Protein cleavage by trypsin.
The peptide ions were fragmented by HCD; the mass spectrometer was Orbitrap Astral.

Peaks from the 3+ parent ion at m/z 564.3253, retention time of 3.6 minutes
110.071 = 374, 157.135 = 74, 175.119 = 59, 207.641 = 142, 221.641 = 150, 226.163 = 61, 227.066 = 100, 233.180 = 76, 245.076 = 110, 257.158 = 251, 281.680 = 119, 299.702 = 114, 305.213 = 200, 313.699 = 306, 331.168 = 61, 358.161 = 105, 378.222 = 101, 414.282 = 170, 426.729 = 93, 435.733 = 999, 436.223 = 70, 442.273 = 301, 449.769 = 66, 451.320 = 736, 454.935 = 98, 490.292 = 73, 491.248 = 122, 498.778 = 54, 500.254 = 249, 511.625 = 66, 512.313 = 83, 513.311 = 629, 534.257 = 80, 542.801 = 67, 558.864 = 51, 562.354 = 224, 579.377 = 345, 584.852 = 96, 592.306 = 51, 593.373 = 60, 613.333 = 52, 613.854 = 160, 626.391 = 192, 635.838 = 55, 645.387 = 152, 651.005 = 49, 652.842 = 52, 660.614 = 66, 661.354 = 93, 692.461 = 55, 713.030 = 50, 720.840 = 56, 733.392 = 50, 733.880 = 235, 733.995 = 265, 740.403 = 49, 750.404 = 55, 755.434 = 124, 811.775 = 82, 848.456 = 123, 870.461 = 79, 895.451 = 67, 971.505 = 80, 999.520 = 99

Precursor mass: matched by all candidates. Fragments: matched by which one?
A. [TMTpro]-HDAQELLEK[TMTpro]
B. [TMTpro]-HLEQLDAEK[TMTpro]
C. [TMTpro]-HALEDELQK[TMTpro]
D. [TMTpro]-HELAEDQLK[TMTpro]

The peptide is [TMTpro]-HALEDELQK[TMTpro] (C). Number of matched b and y ions: 4 for A, 4 for B, 15 for C and 9 for D.

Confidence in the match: very strong, 99%
Peaks accounted for: 110.071 = immonium H, 221.641 = b1 2+, 226.163 = y1 2+, 227.066 = internal-ED-H2O, 245.076 = internal-ED, 257.158 = b2 2+, 281.680 = y2-NH3 2+, 305.213 = cleaved tag, 313.699 = b3 2+, 358.161 = internal-LED, 378.222 = b4 2+, 414.282 = a1, 426.729 = b5-H2O 2+, 435.733 = b5 2+, 442.273 = b1, 451.320 = y1, 491.248 = b6-H2O 2+, 500.254 = b6 2+, 513.311 = b2, 562.354 = y2-NH3, 579.377 = y2, 626.391 = b3, 692.461 = y3, 755.434 = b4, 870.461 = b5